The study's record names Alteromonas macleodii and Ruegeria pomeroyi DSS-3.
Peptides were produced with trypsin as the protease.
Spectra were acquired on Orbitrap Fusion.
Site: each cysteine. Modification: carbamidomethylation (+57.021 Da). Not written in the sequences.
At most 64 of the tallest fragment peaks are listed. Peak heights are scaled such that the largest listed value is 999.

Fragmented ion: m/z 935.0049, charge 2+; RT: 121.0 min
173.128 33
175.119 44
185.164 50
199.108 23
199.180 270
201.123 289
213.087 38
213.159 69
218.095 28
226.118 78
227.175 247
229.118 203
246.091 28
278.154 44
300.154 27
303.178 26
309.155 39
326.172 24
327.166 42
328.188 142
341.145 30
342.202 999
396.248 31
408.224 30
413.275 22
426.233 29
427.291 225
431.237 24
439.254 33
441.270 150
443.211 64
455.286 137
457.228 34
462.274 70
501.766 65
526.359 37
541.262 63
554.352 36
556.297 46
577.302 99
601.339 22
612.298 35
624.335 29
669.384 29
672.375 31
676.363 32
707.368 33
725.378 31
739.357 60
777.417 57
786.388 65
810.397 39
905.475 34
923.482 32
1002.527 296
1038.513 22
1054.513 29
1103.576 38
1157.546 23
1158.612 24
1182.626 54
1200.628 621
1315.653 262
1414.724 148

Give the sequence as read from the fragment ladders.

Given a precursor m/z of 935.0049 and a charge of 2+, the neutral mass equals 1867.995 Da.

y series, reading in from the C-terminus, initial value water plus a proton (19.018):
y2 278.154: +259.136 = perhaps K + M (order unknown)
y4 462.274: +184.120 = perhaps A + L/I (order unknown)
y5 577.302: +115.028 = D
y6 676.363: +99.061 = V
y7 777.417: +101.054 = T
y8 905.475: +128.058 = Q
y9 1002.527: +97.052 = P
y10 1103.576: +101.049 = T
y11 1200.628: +97.052 = P
y12 1315.653: +115.025 = D
y13 1414.724: +99.071 = V
From the end of the y ladder to the whole peptide (MH+): 454.28 = residues not identified by this step

With a proton (1.007) as the starting point, the b ladder from the N-terminus reads:
b2 227.175: +226.168 = perhaps L/I + L/I
b3 342.202: +115.027 = D
b4 455.286: +113.084 = L/I
b5 554.352: +99.066 = V
b6 669.384: +115.032 = D

Putting the steps together: [226.168 Da]DLVDPTPQTVD[184.120 Da][259.136 Da]. This is not a full sequence. L is written for L/I.

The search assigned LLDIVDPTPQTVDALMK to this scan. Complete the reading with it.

LL accounts for the 226.168 gap (calc. 226.168).
AL accounts for the 184.120 gap (calc. 184.121).
MK accounts for the 259.136 gap (calc. 259.135).
Peptide mass: 1867.997 Da (calculated).

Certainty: confident, 99%
Assignments: 173.128 = internal TV-CO, 185.164 = internal IV-CO, 199.108 = internal PT, 199.180 = a2, 201.123 = internal TV, 213.087 = internal DP, 213.159 = internal IV, 226.118 = internal PQ, 227.175 = b2, 229.118 = internal LD, 278.154 = y2, 300.154 = internal DAL, 309.155 = internal TPQ-H2O, 327.166 = internal TPQ, 328.188 = internal DIV, 342.202 = b3, 426.233 = internal PQTV, 427.291 = a4, 441.270 = internal LDIV, 443.211 = internal DIVD, 455.286 = b4, 462.274 = y4, 501.766 = y9²⁺, 526.359 = a5, 541.262 = internal PQTVD, 554.352 = b5, 577.302 = y5, 612.298 = internal PQTVDA, 624.335 = internal PTPQTV, 669.384 = b6, 676.363 = y6, 777.417 = y7, 905.475 = y8, 1002.527 = y9, 1103.576 = y10, 1182.626 = y11-H2O, 1200.628 = y11, 1315.653 = y12, 1414.724 = y13